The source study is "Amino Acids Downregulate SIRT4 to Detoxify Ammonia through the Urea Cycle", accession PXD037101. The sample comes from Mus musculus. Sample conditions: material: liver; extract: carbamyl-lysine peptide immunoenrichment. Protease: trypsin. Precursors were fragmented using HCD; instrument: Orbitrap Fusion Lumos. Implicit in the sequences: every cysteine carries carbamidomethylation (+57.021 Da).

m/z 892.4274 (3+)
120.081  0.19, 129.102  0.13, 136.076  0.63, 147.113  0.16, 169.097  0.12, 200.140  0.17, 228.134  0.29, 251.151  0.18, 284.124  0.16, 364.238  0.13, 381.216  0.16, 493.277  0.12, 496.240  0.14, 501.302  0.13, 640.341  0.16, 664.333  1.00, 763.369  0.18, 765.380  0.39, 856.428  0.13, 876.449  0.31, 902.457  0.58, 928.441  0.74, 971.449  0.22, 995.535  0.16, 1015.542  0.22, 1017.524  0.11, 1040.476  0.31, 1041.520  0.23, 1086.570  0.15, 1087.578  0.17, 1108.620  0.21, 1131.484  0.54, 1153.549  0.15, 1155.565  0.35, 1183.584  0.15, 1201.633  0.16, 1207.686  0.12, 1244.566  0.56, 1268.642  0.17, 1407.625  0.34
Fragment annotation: immonium F 120.081 | y_1-H2O 129.102 | immonium Y 136.076 | y_1 147.113 | internal PA 169.097 | internal LN-CO 200.140 | internal LN 228.134 | b_2 251.151 | internal PAD 284.124 | b_3 364.238 | y_3 381.216 | b_4 493.277 | y_4 496.240 | b_5 640.341 | y_6 664.333 | y_7 765.380 | b_7 856.428 | y_8 928.441 | b_8 971.449 | y_9 1041.520 | b_9 1131.484 | y_10 1155.565 | b_10 1244.566 | y_11 1268.642 | b_11 1407.625
Candidate peptides:
1. IHLEFSEDCLYLNIYTPADFSK	99%
Error: -0.8 ppm; Matched intensity: 70%; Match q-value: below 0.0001; Source protein: Carboxylesterase 1F (Ces1f, Q91WU0); Protein positions: 108-129; Neutral mass: 2674.260 Da